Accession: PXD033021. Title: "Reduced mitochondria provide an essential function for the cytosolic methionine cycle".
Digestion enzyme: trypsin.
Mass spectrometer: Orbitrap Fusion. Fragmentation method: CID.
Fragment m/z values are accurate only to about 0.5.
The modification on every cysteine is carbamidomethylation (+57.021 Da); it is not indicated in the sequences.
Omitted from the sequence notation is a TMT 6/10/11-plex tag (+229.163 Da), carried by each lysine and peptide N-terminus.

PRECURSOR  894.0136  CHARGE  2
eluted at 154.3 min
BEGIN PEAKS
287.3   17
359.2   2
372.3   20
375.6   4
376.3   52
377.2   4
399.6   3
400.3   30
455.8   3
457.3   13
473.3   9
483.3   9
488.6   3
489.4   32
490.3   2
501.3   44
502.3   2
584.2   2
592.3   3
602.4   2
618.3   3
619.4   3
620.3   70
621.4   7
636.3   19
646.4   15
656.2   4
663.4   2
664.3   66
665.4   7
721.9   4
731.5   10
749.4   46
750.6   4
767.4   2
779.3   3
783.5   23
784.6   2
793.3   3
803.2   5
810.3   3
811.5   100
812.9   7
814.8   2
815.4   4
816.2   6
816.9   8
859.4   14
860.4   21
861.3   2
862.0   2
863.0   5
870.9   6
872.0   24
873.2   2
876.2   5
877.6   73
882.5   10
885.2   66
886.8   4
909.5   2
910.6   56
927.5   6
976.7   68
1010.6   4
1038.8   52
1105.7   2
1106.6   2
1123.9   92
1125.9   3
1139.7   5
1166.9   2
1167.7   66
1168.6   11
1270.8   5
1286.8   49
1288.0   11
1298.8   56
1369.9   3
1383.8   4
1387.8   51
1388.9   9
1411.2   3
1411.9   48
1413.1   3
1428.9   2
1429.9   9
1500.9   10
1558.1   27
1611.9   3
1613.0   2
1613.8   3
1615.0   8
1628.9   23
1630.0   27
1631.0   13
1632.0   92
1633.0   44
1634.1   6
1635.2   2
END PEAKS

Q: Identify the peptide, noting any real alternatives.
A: {"GLTYFVQEMLK": "very strong"}

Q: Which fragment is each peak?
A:
b(1): 287.3
y(1)-NH3: 359.2
a(2): 372.3
y(1): 376.3
y(1) isotope: 377.2
b(2): 400.3
a(3): 473.3
b(3)-H2O: 483.3
y(2): 489.4
y(2) isotope: 490.3
b(3): 501.3
b(3) isotope: 502.3
y(3): 620.3
y(3) isotope: 621.4
a(4): 636.3
b(4)-H2O: 646.4
b(4): 664.3
b(4) isotope: 665.4
y(4)-H2O: 731.5
y(4): 749.4
y(4) isotope: 750.6
a(5): 783.5
b(5): 811.5
y(5): 877.6
a(6): 882.5
prec-H2O++: 885.2
b(6): 910.6
y(6): 976.7
b(7): 1038.8
y(7)-H2O: 1105.7
y(7): 1123.9
a(8): 1139.7
b(8): 1167.7
b(8) isotope: 1168.6
a(9): 1270.8
y(8): 1286.8
b(9): 1298.8
y(9)-H2O: 1369.9
a(10): 1383.8
y(9): 1387.8
y(9) isotope: 1388.9
b(10): 1411.9
b(10) isotope: 1413.1
y(10): 1500.9

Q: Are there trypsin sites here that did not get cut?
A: There are none.